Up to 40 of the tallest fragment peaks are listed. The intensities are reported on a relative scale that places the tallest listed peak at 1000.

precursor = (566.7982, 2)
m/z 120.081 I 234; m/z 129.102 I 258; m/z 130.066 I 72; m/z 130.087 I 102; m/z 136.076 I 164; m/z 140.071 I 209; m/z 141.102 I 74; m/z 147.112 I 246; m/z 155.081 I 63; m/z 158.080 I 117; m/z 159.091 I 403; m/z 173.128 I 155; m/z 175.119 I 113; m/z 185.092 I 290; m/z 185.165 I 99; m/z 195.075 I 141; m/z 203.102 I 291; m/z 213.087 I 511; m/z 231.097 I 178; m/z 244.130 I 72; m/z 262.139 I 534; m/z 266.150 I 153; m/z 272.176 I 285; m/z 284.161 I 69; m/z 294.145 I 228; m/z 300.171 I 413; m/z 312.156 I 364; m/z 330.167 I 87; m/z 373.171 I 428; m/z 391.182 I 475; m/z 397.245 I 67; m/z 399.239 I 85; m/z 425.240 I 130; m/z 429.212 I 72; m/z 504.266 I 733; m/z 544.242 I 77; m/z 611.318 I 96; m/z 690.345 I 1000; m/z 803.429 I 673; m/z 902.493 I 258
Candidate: ETVLWIEDK (99%)
PTMs: none
Calculated mass: 1131.5812 Da
Intensity explained: 78%
Backbone bonds with an ion: 7 of 8
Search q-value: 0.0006
Neutral mass: 1131.582 Da
Residues the ladder does not order: E1-T2
Matched peaks:
- 129.102: y1-18
- 130.087: y1-17
- 147.112: y1
- 159.091: Imm-W
- 203.102: a2
- 213.087: b2-18
- 231.097: b2
- 244.130: y2-18
- 262.139: y2
- 272.176: int LW-28
- 300.171: int LW
- 312.156: b3-18
- 330.167: b3
- 373.171: y3-18
- 391.182: y3
- 399.239: int VLW
- 425.240: b4-18
- 429.212: int WIE
- 504.266: y4
- 544.242: int WIED
- 611.318: b5-18
- 690.345: y5
- 803.429: y6
- 902.493: y7

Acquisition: Protease: trypsin. Measurements were performed with Q Exactive HF as the instrument.